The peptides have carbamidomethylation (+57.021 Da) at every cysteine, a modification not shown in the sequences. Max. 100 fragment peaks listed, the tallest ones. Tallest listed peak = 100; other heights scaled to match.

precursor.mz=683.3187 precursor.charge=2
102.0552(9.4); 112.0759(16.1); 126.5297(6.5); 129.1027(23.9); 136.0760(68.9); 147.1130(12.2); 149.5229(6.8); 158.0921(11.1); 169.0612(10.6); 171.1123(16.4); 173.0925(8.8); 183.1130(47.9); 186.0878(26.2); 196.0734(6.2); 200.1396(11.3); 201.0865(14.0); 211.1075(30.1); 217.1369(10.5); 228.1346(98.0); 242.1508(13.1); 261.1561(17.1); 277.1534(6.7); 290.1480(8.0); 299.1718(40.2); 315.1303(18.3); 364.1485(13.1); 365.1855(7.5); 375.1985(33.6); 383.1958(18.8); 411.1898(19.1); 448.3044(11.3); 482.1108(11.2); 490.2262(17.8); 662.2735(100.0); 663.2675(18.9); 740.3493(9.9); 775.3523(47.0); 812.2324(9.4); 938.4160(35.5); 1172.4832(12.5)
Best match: LNAEYIGDDNNK, probability 99%
Precursor mass error: +1.5 ppm
Backbone bonds with an ion: 9 of 11
Source protein: Threonine--tRNA ligase (thrS, S5ZK57)
Protein positions: 418-429
Precursor neutral mass: 1364.623 Da
Assigned peaks: 102.06: immonium E; 129.10: y(1)-H2O; 136.08: immonium Y; 147.11: y(1); 158.09: internal-NA-CO; 171.11: internal-IG; 173.09: internal-AE-CO; 186.09: internal-NA; 200.14: a(2); 201.09: internal-AE; 211.11: b(2)-NH3; 228.13: b(2); 261.16: y(2); 277.15: internal-YI; 299.17: b(3); 315.13: internal-NAE; 364.15: internal-AEY; 375.20: y(3); 411.19: b(4)-NH3; 490.23: y(4); 662.27: y(6); 775.35: y(7); 938.42: y(8)

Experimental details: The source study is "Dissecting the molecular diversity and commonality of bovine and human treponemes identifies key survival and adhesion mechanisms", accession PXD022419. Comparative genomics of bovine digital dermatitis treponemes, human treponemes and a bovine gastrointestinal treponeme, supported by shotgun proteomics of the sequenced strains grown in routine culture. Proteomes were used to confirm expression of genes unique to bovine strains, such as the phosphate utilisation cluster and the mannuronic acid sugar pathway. Sample conditions: organism: Treponema pedis; material: cell pellet. Enzyme: trypsin. Data acquired on Q Exactive.